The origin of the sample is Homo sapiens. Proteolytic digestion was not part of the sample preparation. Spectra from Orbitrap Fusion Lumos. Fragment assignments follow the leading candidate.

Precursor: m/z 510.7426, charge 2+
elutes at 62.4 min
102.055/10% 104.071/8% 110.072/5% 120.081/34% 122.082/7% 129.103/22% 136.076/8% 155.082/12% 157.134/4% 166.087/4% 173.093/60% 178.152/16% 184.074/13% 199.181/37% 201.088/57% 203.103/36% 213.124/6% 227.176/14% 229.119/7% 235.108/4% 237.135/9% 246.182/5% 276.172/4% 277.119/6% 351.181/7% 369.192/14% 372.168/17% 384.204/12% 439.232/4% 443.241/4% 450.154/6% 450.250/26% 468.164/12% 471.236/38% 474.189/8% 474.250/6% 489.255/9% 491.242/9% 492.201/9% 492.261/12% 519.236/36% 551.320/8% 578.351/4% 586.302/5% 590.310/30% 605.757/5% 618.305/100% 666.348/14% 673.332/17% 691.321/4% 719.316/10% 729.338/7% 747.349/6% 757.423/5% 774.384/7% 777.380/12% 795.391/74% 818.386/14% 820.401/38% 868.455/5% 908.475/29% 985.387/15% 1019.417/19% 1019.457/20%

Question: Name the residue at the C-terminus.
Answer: S (serine).

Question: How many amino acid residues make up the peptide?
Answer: Residues: 9.

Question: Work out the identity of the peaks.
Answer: [(102.055, "imm E"), (110.072, "imm H"), (120.081, "imm F"), (173.093, "a2"), (201.088, "b2"), (203.103, "y2"), (372.168, "int(SFH)"), (384.204, "int(FHV)"), (439.232, "y4"), (471.236, "int(SFHV)"), (519.236, "int(FSFH)"), (586.302, "y5"), (673.332, "y6"), (691.321, "a6"), (719.316, "b6"), (818.386, "b7"), (820.401, "y7")]

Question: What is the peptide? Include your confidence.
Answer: AEFSFHVPS
Reliability: confident, 99%

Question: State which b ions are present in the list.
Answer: b2, b6 and b7.